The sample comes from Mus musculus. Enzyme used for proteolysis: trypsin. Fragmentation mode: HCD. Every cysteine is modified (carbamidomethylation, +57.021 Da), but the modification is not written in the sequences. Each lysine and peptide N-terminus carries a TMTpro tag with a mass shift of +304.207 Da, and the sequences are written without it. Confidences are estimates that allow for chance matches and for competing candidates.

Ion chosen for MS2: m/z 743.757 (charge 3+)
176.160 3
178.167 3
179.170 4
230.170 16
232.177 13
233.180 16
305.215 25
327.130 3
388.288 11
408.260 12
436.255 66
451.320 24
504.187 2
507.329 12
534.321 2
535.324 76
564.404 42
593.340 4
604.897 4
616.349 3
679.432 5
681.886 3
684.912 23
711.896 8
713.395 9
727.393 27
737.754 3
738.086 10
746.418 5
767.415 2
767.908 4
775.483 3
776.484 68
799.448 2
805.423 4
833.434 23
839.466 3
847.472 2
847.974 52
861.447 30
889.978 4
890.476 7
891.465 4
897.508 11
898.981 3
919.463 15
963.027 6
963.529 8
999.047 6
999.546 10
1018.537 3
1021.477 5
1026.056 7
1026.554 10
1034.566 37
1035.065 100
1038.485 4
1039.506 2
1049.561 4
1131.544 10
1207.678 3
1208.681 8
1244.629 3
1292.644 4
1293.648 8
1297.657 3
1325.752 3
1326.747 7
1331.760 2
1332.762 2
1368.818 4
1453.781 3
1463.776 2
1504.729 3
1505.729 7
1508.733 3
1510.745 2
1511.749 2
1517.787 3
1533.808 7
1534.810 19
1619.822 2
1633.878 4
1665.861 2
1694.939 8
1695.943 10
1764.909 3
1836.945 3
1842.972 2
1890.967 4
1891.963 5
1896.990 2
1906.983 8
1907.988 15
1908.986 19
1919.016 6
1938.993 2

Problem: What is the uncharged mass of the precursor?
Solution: By the relation M = (m/z − 1.00728) × 3, M is 2228.249 Da.

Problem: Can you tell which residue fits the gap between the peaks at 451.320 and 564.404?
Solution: Peak-to-peak difference 113.084; matches leucine or isoleucine (L/I), residue mass 113.084.

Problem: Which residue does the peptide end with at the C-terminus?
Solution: Lysine, written K.

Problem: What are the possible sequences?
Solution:
- MVPNDCKPDLK 99%

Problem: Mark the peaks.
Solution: tag ion at 305.215 | PND internal at 327.130 | a1 at 408.260 | b1 at 436.255 | y1 at 451.320 | a2 at 507.329 | b2 at 535.324 | y2 at 564.404 | CK internal at 593.340 | y5^2+ at 604.897 | y3 at 679.432 | y6^2+ at 684.912 | b7^2+ at 727.393 | precursor-H2O^3+ at 737.754 | precursor-NH3^3+ at 738.086 | b4 at 746.418 | y4 at 776.484 | y8^2+ at 799.448 | DCKP internal at 805.423 | b9^2+ at 833.434 | y9-NH3^2+ at 839.466 | y9^2+ at 847.974 | b5 at 861.447 | b10^2+ at 889.978 | b10^2+ M+1 at 890.476 | y10^2+ at 897.508 | PNDCK internal at 919.463 | b6 at 1021.477 | y6 at 1368.818 | b7 at 1453.781 | b8-NH3 at 1533.808 | b9 at 1665.861 | y9 at 1694.939 | y9 M+1 at 1695.943

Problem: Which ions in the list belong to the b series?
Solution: b1, b2, b4, b5, b6, b7, b9 and b10.

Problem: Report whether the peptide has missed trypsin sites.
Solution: Missed sites: 0.